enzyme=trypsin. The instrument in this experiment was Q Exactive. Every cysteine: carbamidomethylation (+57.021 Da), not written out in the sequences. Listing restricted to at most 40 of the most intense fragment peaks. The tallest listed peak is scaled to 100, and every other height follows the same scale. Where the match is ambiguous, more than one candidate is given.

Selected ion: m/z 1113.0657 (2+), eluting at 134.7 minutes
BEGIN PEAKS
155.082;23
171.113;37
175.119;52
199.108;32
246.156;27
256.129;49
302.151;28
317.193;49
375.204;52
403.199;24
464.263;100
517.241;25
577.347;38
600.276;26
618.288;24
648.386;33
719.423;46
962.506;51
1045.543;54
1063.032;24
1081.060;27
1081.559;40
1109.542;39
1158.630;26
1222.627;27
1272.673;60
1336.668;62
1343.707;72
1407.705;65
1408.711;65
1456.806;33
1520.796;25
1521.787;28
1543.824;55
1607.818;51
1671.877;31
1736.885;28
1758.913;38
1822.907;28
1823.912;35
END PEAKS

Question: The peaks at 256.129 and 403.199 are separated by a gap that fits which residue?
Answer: The gap is 147.070, which matches phenylalanine (F), residue mass 147.068.

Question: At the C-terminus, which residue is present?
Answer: That is arginine (R).

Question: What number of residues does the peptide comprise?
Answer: It has 22 residues.

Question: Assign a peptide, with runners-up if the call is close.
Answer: TPGFSGASLANLM[+15.9949]NEAAIFAAR (99%)

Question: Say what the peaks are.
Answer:
155.082  internal PG
171.113  a2
175.119  y1
199.108  b2
246.156  y2
256.129  b3
302.151  internal PGF
317.193  y3
375.204  a4
403.199  b4
464.263  y4
517.241  internal PGFSGA
577.347  y5
600.276  b7-H2O
618.288  b7
648.386  y6
719.423  y7
962.506  y9
1045.543  y10-CH4SO
1081.060  precursor-CH4SO++
1081.559  precursor-CH4SO++ 13C
1109.542  y10
1158.630  y11-CH4SO
1222.627  y11
1272.673  y12-CH4SO
1336.668  y12
1343.707  y13-CH4SO
1407.705  y13
1408.711  y13 13C
1520.796  y14
1521.787  y14 13C
1543.824  y15-CH4SO
1607.818  y15
1671.877  y17-CH4SO
1758.913  y18-CH4SO
1822.907  y18
1823.912  y18 13C

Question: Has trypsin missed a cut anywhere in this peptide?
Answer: No missed sites.